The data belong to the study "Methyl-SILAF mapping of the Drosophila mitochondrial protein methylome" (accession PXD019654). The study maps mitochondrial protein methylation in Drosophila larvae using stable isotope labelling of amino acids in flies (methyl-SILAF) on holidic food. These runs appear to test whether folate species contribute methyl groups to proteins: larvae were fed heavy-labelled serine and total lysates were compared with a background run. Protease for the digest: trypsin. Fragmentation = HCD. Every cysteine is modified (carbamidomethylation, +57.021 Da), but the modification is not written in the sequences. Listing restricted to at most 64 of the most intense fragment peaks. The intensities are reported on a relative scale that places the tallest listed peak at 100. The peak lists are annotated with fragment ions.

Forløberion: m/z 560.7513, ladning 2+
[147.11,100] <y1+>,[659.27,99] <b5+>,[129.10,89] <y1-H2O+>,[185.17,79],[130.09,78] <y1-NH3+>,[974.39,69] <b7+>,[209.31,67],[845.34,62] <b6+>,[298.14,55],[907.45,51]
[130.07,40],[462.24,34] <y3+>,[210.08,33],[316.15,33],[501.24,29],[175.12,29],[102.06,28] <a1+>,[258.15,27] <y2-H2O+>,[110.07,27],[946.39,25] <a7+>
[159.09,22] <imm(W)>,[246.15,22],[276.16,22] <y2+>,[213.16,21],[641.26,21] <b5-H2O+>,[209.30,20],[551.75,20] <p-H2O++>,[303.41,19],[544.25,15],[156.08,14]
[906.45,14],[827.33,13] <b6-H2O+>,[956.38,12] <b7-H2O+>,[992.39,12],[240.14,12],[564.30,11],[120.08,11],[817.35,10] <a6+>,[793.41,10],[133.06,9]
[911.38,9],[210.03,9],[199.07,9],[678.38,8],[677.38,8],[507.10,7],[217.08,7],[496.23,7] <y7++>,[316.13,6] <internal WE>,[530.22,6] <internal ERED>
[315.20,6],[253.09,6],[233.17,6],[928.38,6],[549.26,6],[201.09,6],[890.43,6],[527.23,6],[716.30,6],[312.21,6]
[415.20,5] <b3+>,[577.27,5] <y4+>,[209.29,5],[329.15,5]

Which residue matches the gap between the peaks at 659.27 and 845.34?
Observed 186.07, residue mass 186.08, matched to tryptophan (W).

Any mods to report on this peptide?
None.

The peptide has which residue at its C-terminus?
Lysine (K)

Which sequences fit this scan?
EEREDWEK
Confidence: 0.99

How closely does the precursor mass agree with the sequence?
Against the calculated m/z of 560.7489, the error is +4.3 ppm.

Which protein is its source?
Cytochrome b-c1 complex subunit 7 (UQCR-14, Q9VXI6), residues 102 to 109.

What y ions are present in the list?
y1, y2, y3, y4 and y7.

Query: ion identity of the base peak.
The identity of the m/z 147.11 peak is y1+: the last residue (K), charge 1+.